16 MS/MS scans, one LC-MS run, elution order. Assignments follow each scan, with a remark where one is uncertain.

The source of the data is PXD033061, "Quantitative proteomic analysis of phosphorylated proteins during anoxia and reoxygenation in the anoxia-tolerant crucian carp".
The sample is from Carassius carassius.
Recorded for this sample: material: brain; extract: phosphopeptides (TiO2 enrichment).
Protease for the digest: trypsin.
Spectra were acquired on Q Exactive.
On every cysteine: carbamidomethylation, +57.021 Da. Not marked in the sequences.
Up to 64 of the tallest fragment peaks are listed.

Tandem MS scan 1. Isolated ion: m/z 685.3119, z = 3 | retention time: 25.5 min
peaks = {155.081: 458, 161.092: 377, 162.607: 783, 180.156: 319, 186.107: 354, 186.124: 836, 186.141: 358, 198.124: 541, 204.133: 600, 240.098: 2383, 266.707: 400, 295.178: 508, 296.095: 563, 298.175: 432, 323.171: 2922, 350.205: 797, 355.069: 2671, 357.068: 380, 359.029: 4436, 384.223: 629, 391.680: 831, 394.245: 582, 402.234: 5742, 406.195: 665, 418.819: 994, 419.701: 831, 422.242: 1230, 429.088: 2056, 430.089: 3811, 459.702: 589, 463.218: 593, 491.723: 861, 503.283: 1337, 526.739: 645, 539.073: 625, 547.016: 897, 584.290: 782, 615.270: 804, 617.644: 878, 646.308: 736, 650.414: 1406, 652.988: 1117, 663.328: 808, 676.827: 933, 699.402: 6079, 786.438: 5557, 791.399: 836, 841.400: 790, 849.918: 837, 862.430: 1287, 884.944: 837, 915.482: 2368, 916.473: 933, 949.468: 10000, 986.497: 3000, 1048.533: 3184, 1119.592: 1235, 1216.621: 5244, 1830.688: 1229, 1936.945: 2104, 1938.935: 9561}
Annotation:
186.12 y2-H2O
204.13 y2
298.18 int PVT
350.21 y7^2
384.22 y4-H2O
402.23 y4
503.28 y5
699.40 y7
786.44 y8
841.40 y16-NH3^2
849.92 y16^2
884.94 y17-NH3^2
915.48 y9
986.50 y10
Best hit: S[Phospho]TSKEFGHNAESPVTPTGK, probability 0.75; alternatively ST[Phospho]SKEFGHNAESPVTPTGK, probability 0.10; alternatively STS[Phospho]KEFGHNAESPVTPTGK, probability 0.05
Measured neutral mass: 2052.914 Da
Likely co-fragmented peptide: PGPAVSATNVGASSR, 2+, precursor 685.85. Ions: b2 155.08, b4 323.17, b5 422.24, y8 791.40, y10 949.47, y11 1048.53, y13 1216.62

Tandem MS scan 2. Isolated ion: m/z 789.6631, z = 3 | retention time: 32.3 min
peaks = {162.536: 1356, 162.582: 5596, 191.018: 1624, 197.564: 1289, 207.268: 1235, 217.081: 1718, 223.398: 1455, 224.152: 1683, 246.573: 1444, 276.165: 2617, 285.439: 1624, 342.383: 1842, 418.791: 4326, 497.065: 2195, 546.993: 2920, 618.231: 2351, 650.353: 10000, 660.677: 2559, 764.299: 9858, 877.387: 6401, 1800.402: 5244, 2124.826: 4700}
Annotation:
217.08 b2
276.17 y2
618.23 y5-NH3
764.30 y6
877.39 y7
Best hit: TDGVKESSESTS[Phospho]TTIEDEDTR, probability 0.15; alternatively TDGVKESSES[Phospho]TSTTIEDEDTR, probability 0.10; alternatively TDGVKESS[Phospho]ESTSTTIEDEDTR, probability 0.10; alternatively TDGVKES[Phospho]SESTSTTIEDEDTR, probability 0.10; alternatively none of these, probability 0.55
Measured neutral mass: 2365.967 Da

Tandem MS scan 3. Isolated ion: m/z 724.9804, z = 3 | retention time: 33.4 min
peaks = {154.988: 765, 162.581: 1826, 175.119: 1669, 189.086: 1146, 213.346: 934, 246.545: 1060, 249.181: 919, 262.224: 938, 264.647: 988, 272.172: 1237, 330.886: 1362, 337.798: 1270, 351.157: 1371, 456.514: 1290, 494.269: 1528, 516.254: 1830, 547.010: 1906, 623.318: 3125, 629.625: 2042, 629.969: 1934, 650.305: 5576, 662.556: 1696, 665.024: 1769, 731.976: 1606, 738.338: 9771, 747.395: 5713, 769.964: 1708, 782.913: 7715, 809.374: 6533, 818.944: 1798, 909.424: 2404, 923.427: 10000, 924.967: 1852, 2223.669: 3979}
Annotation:
175.12 y1
189.09 b2
494.27 y4
623.32 y5
738.34 y6
809.37 y7
909.42 y15^2
Best hit: STS[Phospho]KTKECTFNADEGYVR, probability 0.75; alternatively S[Phospho]TSKTKECTFNADEGYVR, probability 0.05; alternatively none of these, probability 0.20
Measured neutral mass: 2171.919 Da

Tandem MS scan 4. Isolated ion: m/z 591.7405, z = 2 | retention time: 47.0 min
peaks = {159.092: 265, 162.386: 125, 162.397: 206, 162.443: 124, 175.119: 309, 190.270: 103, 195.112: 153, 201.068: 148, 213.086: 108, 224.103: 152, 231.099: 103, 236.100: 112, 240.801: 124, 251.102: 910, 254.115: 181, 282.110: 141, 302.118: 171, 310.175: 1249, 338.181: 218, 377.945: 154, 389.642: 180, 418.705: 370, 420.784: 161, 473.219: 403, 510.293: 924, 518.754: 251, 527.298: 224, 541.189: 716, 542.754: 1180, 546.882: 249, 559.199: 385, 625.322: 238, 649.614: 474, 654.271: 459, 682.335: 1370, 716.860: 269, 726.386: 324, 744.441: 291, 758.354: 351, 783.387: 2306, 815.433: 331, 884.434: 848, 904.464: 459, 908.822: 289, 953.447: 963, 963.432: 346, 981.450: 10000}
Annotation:
201.07 b2-H3PO4
302.12 b3-H3PO4
310.18 y2
510.29 y4
542.75 precursor-H3PO4^2
625.32 y5
682.34 y6
783.39 y7
884.43 y8
953.45 y9-H3PO4
Best hit: MS[Phospho]TTGDSLYK, probability 0.99
Formula: C46H76N11O21PS
Monoisotopic mass: 1181.4676 Da
Intensity explained: 32%
Measured neutral mass: 1181.466 Da

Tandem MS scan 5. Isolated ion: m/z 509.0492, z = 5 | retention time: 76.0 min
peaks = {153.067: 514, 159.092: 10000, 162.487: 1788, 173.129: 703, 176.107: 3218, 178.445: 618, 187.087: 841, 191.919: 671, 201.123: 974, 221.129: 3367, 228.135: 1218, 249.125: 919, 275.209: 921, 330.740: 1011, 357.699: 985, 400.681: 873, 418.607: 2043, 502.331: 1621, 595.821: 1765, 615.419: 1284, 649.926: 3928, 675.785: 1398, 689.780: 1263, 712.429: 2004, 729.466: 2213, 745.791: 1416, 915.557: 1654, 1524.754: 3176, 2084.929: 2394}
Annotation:
159.09 immonium W
173.13 int LS-CO
201.12 int LS
221.13 a2
228.14 int NL
249.13 b2
275.21 y2
502.33 y4
615.42 y5
712.43 y6-NH3
729.47 y6
915.56 y7
Best hit: FTDDDKHDHLSWEWNLNIKK, probability 0.90
Formula: C115H165N31O35
Monoisotopic mass: 2540.2084 Da
Intensity explained: 49%
Measured neutral mass: 2540.210 Da

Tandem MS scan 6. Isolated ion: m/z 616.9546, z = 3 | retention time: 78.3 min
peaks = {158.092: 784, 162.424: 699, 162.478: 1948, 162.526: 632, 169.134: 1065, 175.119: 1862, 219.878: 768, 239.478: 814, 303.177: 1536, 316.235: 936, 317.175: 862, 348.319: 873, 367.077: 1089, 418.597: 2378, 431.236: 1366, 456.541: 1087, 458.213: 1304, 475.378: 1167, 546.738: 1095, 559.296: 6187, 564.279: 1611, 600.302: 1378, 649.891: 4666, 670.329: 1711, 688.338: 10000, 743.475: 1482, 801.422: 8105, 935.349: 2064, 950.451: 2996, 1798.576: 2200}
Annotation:
158.09 y1-NH3
175.12 y1
303.18 y2
431.24 y3
559.30 y4
564.28 b7-H3PO4
670.33 y5-H2O
688.34 y5
801.42 y6
935.35 b10
950.45 b11-H3PO4
Best hit: AAS[Phospho]PPASASDLIEQQQR, probability 0.65; alternatively AASPPAS[Phospho]ASDLIEQQQR, probability 0.20; alternatively AASPPASAS[Phospho]DLIEQQQR, probability 0.15
Measured neutral mass: 1847.842 Da

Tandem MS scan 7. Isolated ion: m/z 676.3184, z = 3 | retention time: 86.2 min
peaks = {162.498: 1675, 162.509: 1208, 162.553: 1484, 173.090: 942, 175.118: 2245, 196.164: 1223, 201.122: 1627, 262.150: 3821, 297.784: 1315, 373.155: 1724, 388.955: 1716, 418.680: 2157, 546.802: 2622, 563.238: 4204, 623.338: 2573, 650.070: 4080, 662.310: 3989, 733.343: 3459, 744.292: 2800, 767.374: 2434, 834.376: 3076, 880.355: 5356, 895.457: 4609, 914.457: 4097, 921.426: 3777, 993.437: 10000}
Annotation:
173.09 int TA
175.12 y1
201.12 int LS
262.15 y2
563.24 y5
662.31 y6
733.34 y7
880.36 b8
895.46 b9-H3PO4
921.43 y9
993.44 b9
Best hit: RLSGSS[Phospho]PDLISTAVDADSR, probability 0.60; alternatively RLSGS[Phospho]SPDLISTAVDADSR, probability 0.15; alternatively RLS[Phospho]GSSPDLISTAVDADSR, probability 0.10
Measured neutral mass: 2025.933 Da

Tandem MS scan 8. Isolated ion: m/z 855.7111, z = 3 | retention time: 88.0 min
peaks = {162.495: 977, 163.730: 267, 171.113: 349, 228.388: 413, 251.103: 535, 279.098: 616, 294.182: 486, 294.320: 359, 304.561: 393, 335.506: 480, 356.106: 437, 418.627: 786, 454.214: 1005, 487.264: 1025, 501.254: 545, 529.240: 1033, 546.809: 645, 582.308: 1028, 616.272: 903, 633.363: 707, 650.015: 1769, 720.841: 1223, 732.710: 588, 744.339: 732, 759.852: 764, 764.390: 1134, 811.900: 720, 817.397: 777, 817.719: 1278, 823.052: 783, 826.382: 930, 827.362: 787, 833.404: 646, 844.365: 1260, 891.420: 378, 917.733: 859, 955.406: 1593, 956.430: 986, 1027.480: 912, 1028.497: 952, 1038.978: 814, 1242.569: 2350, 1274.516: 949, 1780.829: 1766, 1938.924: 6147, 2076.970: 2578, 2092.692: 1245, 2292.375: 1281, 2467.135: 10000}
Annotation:
251.10 a2
279.10 b2
294.18 y2
454.21 y3
529.24 b4
582.31 y4
616.27 b5
720.84 y12^2
744.34 b7
811.90 y14-H3PO4^2
823.05 precursor-H3PO4^3
826.38 y6
827.36 b8-H2O
1027.48 b10-H3PO4
1242.57 y10
1780.83 y16-H3PO4
1938.92 y18-H3PO4
Best hit: DYLHSAGTIS[Phospho]PTSSLEEDKCFK, probability 0.90; alternatively DYLHSAGT[Phospho]ISPTSSLEEDKCFK, probability 0.05
Formula: C107H166N27O42PS
Monoisotopic mass: 2564.1142 Da
Intensity explained: 37%
Measured neutral mass: 2564.111 Da

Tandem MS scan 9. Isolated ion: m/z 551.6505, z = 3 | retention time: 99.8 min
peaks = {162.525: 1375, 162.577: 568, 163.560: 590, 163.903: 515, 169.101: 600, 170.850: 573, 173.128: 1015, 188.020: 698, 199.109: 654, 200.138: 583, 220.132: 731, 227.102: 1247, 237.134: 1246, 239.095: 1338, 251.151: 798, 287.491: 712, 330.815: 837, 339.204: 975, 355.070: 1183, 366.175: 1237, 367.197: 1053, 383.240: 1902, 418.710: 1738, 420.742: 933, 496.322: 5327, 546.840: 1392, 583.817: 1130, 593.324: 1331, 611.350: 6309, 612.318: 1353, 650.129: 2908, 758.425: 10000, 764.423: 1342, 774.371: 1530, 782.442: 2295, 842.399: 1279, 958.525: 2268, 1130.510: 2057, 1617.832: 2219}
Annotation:
199.11 int PE-CO
227.10 int PE
237.13 int HV
251.15 int IH
339.20 b6-H2O^2
366.18 int DIH
383.24 y3
496.32 y4
583.82 y10-H2O^2
611.35 y5
758.43 y6
764.42 b7-H2O
782.44 b7
958.53 y8
Best hit: IKINPESIFDIHVK, probability 0.90
Formula: C77H125N19O21
Monoisotopic mass: 1651.9297 Da
Intensity explained: 56%
Measured neutral mass: 1651.930 Da

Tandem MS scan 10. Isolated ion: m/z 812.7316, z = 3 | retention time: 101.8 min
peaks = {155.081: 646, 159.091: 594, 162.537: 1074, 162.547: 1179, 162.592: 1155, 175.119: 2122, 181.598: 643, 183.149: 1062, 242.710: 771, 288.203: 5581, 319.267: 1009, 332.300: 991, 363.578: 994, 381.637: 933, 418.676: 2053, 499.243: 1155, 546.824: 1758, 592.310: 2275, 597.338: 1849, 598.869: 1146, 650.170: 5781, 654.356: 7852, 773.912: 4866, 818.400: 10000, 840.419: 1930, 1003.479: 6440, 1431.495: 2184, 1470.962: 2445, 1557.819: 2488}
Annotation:
155.08 int GP
175.12 y1
288.20 y2
597.34 y5
654.36 y6
818.40 y15^2
840.42 y8
1003.48 y9
Best hit: KTSTPTQGPAIAS[Phospho]IYADGPPDIR, probability 0.35; alternatively KTST[Phospho]PTQGPAIASIYADGPPDIR, probability 0.25; alternatively KTS[Phospho]TPTQGPAIASIYADGPPDIR, probability 0.10; alternatively KTSTPT[Phospho]QGPAIASIYADGPPDIR, probability 0.05; alternatively none of these, probability 0.25
Measured neutral mass: 2435.173 Da

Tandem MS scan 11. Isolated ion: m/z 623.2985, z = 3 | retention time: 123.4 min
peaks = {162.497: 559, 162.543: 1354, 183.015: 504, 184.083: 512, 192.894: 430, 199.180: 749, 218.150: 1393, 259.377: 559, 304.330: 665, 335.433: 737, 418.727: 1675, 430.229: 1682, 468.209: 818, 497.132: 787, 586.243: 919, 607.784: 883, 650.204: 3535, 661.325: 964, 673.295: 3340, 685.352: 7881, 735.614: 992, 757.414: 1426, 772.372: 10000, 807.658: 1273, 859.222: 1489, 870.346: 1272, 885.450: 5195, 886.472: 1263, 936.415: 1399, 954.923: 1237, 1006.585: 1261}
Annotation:
218.15 y2
430.23 y4
468.21 int PSAPD
673.30 b7-H3PO4
685.35 y7
772.37 y8
870.35 b8
885.45 y9
Best hit: AS[Phospho]GQAFEVILSPSAPDAK, probability 0.90
Formula: C79H127N20O30P
Monoisotopic mass: 1866.8765 Da
Intensity explained: 56%
Measured neutral mass: 1866.874 Da

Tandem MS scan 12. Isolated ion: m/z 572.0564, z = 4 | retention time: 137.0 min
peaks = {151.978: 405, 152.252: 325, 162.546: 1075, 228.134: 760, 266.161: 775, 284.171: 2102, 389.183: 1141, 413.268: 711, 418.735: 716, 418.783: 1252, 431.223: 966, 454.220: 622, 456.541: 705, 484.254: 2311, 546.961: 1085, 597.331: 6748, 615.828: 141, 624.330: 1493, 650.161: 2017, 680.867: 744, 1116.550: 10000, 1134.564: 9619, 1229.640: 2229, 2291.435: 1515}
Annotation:
228.13 int LN
266.16 y2-H2O
284.17 y2
454.22 b7^2
484.25 y4
597.33 y5
624.33 b10^2
680.87 b11^2
1116.55 b9-H2O
1134.56 b9
1229.64 b10-H2O
Best hit: EYHVHQLLNILNDVLAEHK, probability 0.90
Formula: C103H161N29O30
Monoisotopic mass: 2284.1964 Da
Intensity explained: 76%
Measured neutral mass: 2284.196 Da

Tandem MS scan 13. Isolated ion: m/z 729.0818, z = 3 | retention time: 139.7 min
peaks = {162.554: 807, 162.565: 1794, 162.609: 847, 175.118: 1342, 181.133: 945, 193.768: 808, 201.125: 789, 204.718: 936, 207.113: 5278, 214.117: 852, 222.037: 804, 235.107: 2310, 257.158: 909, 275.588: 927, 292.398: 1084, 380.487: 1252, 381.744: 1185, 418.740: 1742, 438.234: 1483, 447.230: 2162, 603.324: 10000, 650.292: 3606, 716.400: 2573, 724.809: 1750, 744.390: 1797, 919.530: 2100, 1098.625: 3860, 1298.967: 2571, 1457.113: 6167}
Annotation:
175.12 y1
207.11 a2
214.12 int VN
235.11 b2
447.23 y5
603.32 y7
716.40 y8
919.53 y19^2
1098.63 y12
Best hit: SFLDAVNVIKPTAIIGVSGAGR, probability 0.90
Formula: C98H165N27O29
Monoisotopic mass: 2184.2267 Da
Intensity explained: 49%
Measured neutral mass: 2184.224 Da

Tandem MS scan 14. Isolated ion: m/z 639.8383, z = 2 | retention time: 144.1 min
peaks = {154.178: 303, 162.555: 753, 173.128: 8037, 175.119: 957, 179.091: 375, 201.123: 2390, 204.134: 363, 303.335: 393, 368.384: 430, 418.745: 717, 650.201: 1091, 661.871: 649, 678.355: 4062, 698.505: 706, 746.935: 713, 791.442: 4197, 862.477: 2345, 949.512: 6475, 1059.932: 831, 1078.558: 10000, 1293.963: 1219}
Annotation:
173.13 a2
175.12 y1
201.12 b2
678.36 y5
791.44 y6
862.48 y7
949.51 y8
1078.56 y9
Best hit: SIESALNELFR, probability 0.99
Formula: C56H91N15O19
Monoisotopic mass: 1277.6616 Da
Intensity explained: 82%
Measured neutral mass: 1277.662 Da

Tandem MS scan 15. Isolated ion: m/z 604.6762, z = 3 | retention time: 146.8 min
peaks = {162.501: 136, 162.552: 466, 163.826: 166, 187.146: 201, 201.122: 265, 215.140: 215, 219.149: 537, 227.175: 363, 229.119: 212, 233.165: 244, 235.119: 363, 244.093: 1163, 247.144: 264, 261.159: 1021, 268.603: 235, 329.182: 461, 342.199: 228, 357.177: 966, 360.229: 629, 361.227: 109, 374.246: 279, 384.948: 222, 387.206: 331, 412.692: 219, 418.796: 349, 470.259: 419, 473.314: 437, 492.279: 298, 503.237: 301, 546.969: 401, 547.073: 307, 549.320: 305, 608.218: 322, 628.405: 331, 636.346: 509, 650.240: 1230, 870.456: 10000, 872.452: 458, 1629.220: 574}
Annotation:
201.12 int DI-CO
219.15 int FV-CO
227.18 int IL
229.12 int DI
233.17 int IF-CO
235.12 int PH
244.09 b3
247.14 int FV
261.16 int IF
329.18 a4
357.18 b4
360.23 int IFV
374.25 int LIF
387.21 y6^2
470.26 b5
473.31 int LIFV
492.28 y8^2
636.35 y5
870.46 y7
Best hit: GADILIFVIPHQFVSR, probability 0.90
Formula: C86H134N22O21
Monoisotopic mass: 1811.0094 Da
Intensity explained: 73%
Measured neutral mass: 1811.007 Da

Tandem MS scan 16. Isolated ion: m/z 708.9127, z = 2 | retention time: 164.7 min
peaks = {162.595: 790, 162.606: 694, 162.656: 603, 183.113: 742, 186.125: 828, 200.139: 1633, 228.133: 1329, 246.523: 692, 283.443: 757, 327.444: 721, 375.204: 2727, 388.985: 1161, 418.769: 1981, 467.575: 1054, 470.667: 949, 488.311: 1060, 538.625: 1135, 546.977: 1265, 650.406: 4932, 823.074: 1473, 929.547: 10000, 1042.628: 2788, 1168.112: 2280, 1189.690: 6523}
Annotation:
200.14 a2
228.13 b2
375.20 b3
929.55 y8
1042.63 y9
1189.69 y10
Best hit: NLFLSEVLNVIR, probability 0.90
Formula: C65H109N17O18
Monoisotopic mass: 1415.8136 Da
Intensity explained: 52%
Measured neutral mass: 1415.811 Da